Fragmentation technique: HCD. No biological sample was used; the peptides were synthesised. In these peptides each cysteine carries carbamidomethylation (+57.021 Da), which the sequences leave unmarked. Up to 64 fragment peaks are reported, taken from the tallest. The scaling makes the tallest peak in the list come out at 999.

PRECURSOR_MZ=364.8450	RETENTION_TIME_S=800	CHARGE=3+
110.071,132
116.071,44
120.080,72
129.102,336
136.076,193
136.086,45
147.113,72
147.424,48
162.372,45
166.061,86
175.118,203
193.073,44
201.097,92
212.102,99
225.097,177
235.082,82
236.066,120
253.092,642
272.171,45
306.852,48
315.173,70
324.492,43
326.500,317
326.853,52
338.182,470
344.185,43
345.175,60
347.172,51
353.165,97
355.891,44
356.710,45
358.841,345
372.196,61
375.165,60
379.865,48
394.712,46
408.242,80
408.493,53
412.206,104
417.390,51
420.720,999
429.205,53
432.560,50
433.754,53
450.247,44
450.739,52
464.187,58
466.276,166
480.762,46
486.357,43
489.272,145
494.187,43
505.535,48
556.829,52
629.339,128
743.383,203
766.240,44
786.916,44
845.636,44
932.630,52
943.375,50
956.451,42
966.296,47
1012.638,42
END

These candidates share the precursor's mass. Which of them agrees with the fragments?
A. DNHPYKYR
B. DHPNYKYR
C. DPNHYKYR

B

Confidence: near certain
Peaks accounted for: imm. H at 110.071; imm. Y at 136.076; y1 at 175.118; int PN at 212.102; a2 at 225.097; b2-18 at 235.082; b2 at 253.092; y4(2+) at 315.173; y7(3+) at 326.500; y2 at 338.182; precursor-18(3+) at 358.841; y5(2+) at 372.196; int PNY at 375.165; y6-17(2+) at 412.206; y6(2+) at 420.720; b4 at 464.187; y3 at 466.276; y4 at 629.339; y5 at 743.383